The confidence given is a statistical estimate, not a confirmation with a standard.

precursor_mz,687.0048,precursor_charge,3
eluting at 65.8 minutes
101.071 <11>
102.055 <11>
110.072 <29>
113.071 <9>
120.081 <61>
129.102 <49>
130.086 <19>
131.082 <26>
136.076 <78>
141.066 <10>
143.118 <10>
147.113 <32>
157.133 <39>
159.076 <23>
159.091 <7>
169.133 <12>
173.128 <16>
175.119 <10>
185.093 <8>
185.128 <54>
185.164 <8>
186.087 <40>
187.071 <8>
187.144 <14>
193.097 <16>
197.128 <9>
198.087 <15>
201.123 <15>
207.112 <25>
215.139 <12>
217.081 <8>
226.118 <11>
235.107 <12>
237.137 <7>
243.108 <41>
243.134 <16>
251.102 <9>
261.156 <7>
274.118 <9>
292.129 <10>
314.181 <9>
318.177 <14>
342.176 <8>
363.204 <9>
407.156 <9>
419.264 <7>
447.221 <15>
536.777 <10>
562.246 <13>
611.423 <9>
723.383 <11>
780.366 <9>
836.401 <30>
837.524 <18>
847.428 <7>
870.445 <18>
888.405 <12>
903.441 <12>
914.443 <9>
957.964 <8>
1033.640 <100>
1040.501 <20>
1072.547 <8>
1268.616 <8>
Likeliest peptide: LAVTDYQDIHDLIDEGNK
Match confidence: 99%
PTMs: none; Theoretical neutral mass: 2057.9906 Da; Explained intensity: 40%; Backbone bonds with an ion: 11 of 17; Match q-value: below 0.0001; Organism: Drosophila melanogaster; Observed mass: 2057.993 Da; Order taken from the database: L1-A2, T4-D5, Y6-Q7, D8-I9, D11-I13
Fragment annotation: {"immonium Y": 136.076, "b2": 185.128, "y1-H2O": 129.102, "a2": 157.133, "y1": 147.113, "immonium H": 110.072, "y2++": 131.082, "y9": 1040.501, "y1-NH3": 130.086, "y4": 447.221, "y3": 318.177, "y5": 562.246, "y8": 903.441, "y15++": 888.405, "immonium E": 102.055, "immonium Q": 101.071, "internal-DYQ": 407.156, "y13++": 780.366, "y11": 1268.616, "y2": 261.156}

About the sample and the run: The sample originates from Drosophila melanogaster. The peptides come from proteins digested with trypsin. Fragmentation: HCD; instrument: Q Exactive.